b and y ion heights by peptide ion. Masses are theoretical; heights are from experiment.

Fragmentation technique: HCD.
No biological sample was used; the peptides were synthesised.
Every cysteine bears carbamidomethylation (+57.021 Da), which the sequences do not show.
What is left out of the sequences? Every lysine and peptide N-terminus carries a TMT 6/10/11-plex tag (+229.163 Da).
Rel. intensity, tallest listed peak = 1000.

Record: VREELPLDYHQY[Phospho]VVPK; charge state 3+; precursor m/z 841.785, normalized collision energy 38
add_peak(329.239, 30) b1
add_peak(372.216, 20) b4++
add_peak(376.276, 300) y1
add_peak(473.328, 1000) y2
add_peak(572.397, 150) y3
add_peak(590.310, 90) y7++
add_peak(591.340, 450) b8++
add_peak(671.465, 70) y4
add_peak(671.842, 50) y8++
add_peak(672.872, 120) b9++
add_peak(741.401, 100) b10++
add_peak(743.425, 90) b4
add_peak(805.430, 180) b11++
add_peak(856.509, 70) b5
add_peak(914.495, 100) y5
add_peak(926.945, 100) b12++
add_peak(976.479, 30) b13++
add_peak(1066.646, 30) b7
add_peak(1181.673, 370) b8
add_peak(1344.736, 80) b9

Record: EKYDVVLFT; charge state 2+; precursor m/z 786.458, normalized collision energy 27
add_peak(267.134, 50) y2
add_peak(497.784, 250) b4++
add_peak(547.318, 150) b5++
add_peak(596.853, 550) b6++
add_peak(653.395, 1000) b7++
add_peak(726.929, 530) b8++
add_peak(994.561, 30) b4
add_peak(1093.629, 40) b5
add_peak(1192.698, 60) b6
add_peak(1305.782, 50) b7

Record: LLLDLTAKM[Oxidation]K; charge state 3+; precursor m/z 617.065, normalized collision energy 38
add_peak(343.254, 1000) b1
add_peak(376.276, 354) y1
add_peak(440.788, 63) y3++
add_peak(456.338, 532) b2
add_peak(476.307, 76) y4++
add_peak(523.311, 63) y2
add_peak(526.831, 63) y5++
add_peak(569.422, 203) b3
add_peak(583.373, 392) y6++
add_peak(640.886, 63) y7++
add_peak(663.942, 190) b8++
add_peak(684.449, 633) b4
add_peak(697.428, 63) y8++
add_peak(753.970, 89) y9++
add_peak(797.533, 76) b5
add_peak(880.569, 25) y3
add_peak(898.581, 63) b6
add_peak(951.606, 25) y4
add_peak(969.618, 38) b7

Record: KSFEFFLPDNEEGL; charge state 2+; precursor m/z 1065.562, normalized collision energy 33
add_peak(132.102, 30) y1
add_peak(189.123, 30) y2
add_peak(318.166, 30) y3
add_peak(561.251, 20) y5
add_peak(587.428, 120) b1
add_peak(674.460, 40) b2
add_peak(679.400, 1000) b7++
add_peak(727.926, 30) b8++
add_peak(773.331, 510) y7
add_peak(785.440, 310) b9++
add_peak(821.529, 40) b3
add_peak(842.461, 110) b10++
add_peak(886.415, 80) y8
add_peak(906.982, 210) b11++
add_peak(950.571, 140) b4
add_peak(971.504, 140) b12++
add_peak(1000.014, 60) b13++
add_peak(1097.640, 180) b5
add_peak(1244.708, 390) b6
add_peak(1357.792, 510) b7
add_peak(1569.872, 20) b9